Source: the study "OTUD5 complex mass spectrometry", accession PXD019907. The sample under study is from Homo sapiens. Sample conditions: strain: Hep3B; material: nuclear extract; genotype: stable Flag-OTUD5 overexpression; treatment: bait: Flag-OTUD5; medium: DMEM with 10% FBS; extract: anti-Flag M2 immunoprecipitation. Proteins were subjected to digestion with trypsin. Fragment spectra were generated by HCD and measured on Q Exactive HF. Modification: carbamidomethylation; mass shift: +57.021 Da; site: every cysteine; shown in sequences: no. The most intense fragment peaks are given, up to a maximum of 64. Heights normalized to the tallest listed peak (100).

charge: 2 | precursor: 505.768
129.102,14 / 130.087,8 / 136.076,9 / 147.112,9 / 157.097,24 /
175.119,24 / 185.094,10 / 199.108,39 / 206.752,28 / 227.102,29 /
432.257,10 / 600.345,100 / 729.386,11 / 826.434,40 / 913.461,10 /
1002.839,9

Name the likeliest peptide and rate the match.
PSPEPAAVSR
Posterior probability: 0.99

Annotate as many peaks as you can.
600.345  y6
826.434  y8
199.108  internal PE-CO
227.102  internal PE
175.119  y1
157.097  a2
729.386  y7
185.094  b2
913.461  y9
432.257  y4

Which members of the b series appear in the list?
b2.

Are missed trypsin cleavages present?
It has none.

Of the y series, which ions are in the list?
y1, y4, y6, y7, y8 and y9.

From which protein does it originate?
Zinc finger protein 703 (ZNF703, Q9H7S9), residues 251 to 260.